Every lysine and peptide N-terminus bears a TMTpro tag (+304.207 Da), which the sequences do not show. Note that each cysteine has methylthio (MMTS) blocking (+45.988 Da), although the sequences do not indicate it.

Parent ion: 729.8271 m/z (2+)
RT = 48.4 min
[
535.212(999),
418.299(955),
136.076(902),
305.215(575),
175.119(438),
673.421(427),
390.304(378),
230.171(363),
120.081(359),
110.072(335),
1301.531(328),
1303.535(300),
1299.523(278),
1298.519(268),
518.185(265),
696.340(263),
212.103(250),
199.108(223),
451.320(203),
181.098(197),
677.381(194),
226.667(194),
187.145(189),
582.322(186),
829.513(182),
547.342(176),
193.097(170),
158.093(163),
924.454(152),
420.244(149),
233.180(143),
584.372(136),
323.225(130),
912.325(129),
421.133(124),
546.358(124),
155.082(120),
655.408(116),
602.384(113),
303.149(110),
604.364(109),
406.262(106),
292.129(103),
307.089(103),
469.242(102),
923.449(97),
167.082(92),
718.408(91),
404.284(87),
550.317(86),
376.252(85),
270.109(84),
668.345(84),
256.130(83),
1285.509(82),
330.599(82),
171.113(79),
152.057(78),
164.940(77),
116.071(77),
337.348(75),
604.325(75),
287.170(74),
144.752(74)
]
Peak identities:
- 175.119: y1
- 535.212: y4
- 912.325: y7
- 418.299: b1
- 547.342: b2
- 696.340: b3
- 924.454: b5
- 158.093: y1-17
- 307.089: y2-17
- 421.133: y3-17
- 518.185: y4-17
- 390.304: a1
- 668.345: a3
- 305.215: whole tag
Assignment: LECVEPNCR (fairly confident, 95%)
Chemical formula: C52[13C]7H100N14[15N]2O18S4 | Error: -4.3 ppm | Share of listed intensity explained: 36% | Bonds covered: 5 of 8 | Observed mass: 1457.640 Da | Order taken from the database: V4-E5, P6-C8

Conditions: The sample was taken from Homo sapiens. Experimental condition: strain: LNCaP; material: nuclear lysate. Proteolysis was carried out with trypsin. Precursors were fragmented using HCD; instrument: Orbitrap Exploris 480.